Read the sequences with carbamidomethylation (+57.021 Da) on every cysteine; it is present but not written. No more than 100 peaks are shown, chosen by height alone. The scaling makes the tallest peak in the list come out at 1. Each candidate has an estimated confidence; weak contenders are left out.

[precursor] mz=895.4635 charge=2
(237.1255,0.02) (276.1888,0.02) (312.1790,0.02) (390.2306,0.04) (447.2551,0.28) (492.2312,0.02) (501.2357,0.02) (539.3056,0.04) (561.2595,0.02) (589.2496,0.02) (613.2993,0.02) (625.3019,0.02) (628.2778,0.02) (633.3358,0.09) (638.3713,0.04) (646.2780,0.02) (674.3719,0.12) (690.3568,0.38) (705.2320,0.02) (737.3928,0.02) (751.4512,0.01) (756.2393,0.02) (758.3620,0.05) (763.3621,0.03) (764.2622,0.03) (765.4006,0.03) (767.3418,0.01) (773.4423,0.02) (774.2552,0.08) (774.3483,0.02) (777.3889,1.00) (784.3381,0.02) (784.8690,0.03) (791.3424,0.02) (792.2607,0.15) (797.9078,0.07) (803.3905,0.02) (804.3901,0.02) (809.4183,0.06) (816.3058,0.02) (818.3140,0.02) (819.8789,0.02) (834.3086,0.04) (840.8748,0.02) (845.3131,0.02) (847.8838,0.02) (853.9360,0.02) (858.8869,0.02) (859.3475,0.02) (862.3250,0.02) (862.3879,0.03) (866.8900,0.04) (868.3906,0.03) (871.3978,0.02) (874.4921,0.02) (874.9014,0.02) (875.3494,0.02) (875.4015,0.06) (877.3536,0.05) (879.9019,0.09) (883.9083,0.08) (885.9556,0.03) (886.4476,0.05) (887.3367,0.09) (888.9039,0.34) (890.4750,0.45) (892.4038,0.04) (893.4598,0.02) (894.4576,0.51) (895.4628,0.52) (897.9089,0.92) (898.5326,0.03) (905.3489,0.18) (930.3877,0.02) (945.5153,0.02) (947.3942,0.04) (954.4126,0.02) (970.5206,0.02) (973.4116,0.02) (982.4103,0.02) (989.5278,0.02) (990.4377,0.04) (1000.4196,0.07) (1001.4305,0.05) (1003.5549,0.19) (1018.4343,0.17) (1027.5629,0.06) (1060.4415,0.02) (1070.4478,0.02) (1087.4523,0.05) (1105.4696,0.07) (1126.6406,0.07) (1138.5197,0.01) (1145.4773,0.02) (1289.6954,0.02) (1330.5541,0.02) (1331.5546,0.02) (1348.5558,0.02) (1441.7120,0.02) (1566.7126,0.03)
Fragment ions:
y2+ 312.1790
y4+ 539.3056
y5+ 638.3713
y6+ 751.4512
y7+ 898.5326
y8+ 1027.5629
y9+ 1126.6406
y10+ 1289.6954
y12++ 737.3928
y14++ 809.4183
b6+ 501.2357
b8+ 763.3621
b9+ 892.4038
b7-H2O+ 646.2780
prec-H2O++ 886.4476
prec++ 895.4628
Call: TASGPSYVEFLVQVHR
Match confidence: 0.90
Monoisotopic mass: 1788.9159 Da
Precursor mass error: -1.9 ppm
Matched intensity: 13%
Bonds covered: 10 of 15
Observed mass: 1788.912 Da
Residues the ladder does not order: T1-A2, S3-G4, P5-S6, Q13-V14, H15-R16

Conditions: The specimen is from Arabidopsis thaliana. Recorded for this sample: extract: IgG bead affinity purification, in-gel tryptic digest. The proteins had been digested by trypsin. Instrument = maXis.